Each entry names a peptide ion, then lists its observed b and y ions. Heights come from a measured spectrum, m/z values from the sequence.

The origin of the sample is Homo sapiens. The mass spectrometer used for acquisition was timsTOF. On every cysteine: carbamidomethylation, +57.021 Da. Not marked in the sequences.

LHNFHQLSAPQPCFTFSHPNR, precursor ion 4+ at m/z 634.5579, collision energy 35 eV
- 251.15 [16%] b2
- 289.16 [11%] y2
- 365.19 [14%] b3
- 386.21 [100%] y3
- 389.19 [22%] b6²⁺
- 429.71 [3%] y7²⁺
- 445.74 [26%] b7²⁺
- 489.25 [22%] b8²⁺
- 512.26 [33%] b4
- 523.27 [34%] y4
- 524.77 [34%] b9²⁺
- 573.30 [13%] b10²⁺
- 583.26 [20%] y9²⁺
- 610.31 [53%] y5
- 631.79 [49%] y10²⁺
- 637.33 [23%] b11²⁺
- 649.32 [46%] b5
- 744.35 [31%] y12²⁺
- 757.37 [34%] y6
- 777.38 [16%] b6
- 779.86 [14%] y13²⁺
- 839.40 [14%] b14²⁺
- 858.42 [57%] y7
- 890.46 [18%] b7
- 963.46 [19%] b16²⁺
- 977.50 [18%] b8
- 1005.49 [34%] y8
- 1048.53 [12%] b9
- 1075.50 [12%] b18²⁺
- 1165.52 [2%] y9
- 1262.57 [15%] y10
- 1273.64 [5%] b11

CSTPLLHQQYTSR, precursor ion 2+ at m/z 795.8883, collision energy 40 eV
- 526.26 [32%] y4
- 654.32 [100%] y5
- 672.34 [45%] b6
- 782.38 [55%] y6
- 809.40 [37%] b7
- 919.44 [48%] y7
- 937.46 [29%] b8
- 1032.52 [10%] y8
- 1242.66 [22%] y10

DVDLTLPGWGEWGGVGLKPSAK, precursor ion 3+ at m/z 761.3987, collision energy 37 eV
- 215.10 [19%] b2
- 330.13 [26%] b3
- 402.23 [56%] y4
- 443.21 [27%] b4
- 530.33 [25%] y5
- 544.26 [21%] b5
- 643.41 [29%] y6
- 700.44 [46%] y7
- 764.90 [34%] y15²⁺
- 813.43 [100%] y16²⁺
- 869.97 [21%] y17²⁺
- 913.55 [34%] y10
- 920.49 [11%] y18²⁺
- 977.03 [27%] y19²⁺
- 1099.63 [25%] y11
- 1369.64 [21%] b12
- 1471.77 [23%] y14

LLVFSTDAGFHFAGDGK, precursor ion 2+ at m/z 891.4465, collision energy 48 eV
- 326.24 [75%] b3
- 376.18 [100%] y4
- 473.31 [50%] b4
- 560.34 [63%] b5
- 594.29 [20%] y6
- 731.35 [50%] y7
- 776.42 [49%] b7
- 878.42 [56%] y8
- 935.44 [55%] y9
- 1006.47 [43%] y10
- 1121.50 [90%] y11
- 1222.55 [30%] y12
- 1309.58 [91%] y13
- 1456.65 [56%] y14
- 1555.72 [9%] y15

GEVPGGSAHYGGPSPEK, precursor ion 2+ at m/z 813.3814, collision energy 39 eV
- 373.21 [14%] y3
- 460.24 [49%] y4
- 614.31 [93%] y6
- 671.34 [100%] y7
- 834.40 [65%] y8
- 955.43 [25%] b10
- 971.46 [51%] y9
- 1129.53 [35%] y11
- 1243.57 [44%] y13
- 1340.62 [37%] y14

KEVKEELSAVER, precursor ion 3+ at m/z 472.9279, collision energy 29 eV
- 304.16 [24%] y2
- 357.21 [32%] b3
- 403.23 [62%] y3
- 428.74 [50%] b7²⁺
- 472.26 [47%] b8²⁺
- 474.27 [90%] y4
- 485.31 [66%] b4
- 530.79 [42%] y9²⁺
- 561.30 [100%] y5
- 580.32 [37%] y10²⁺
- 614.35 [28%] b5
- 644.84 [33%] y11²⁺
- 674.38 [86%] y6
- 743.39 [56%] b6
- 803.43 [29%] y7
- 932.47 [15%] y8
- 1060.56 [27%] y9

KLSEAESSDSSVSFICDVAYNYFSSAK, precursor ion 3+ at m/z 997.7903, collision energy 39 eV
- 392.21 [34%] y4
- 539.28 [100%] y5
- 575.28 [19%] y10²⁺
- 702.35 [39%] y6
- 727.84 [37%] b14²⁺
- 816.39 [21%] y7
- 832.40 [44%] b8
- 971.44 [57%] b18²⁺
- 979.45 [25%] y8
- 979.45 [40%] y17²⁺
- 1006.96 [57%] b19²⁺
- 1034.46 [27%] b10
- 1050.49 [13%] y9
- 1537.70 [33%] y13

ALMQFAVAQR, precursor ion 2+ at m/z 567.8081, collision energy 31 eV
- 374.21 [97%] y3
- 444.23 [54%] b4
- 473.28 [74%] y4
- 544.32 [100%] y5
- 662.33 [44%] b6
- 691.39 [55%] y6
- 819.45 [44%] y7
- 950.49 [100%] y8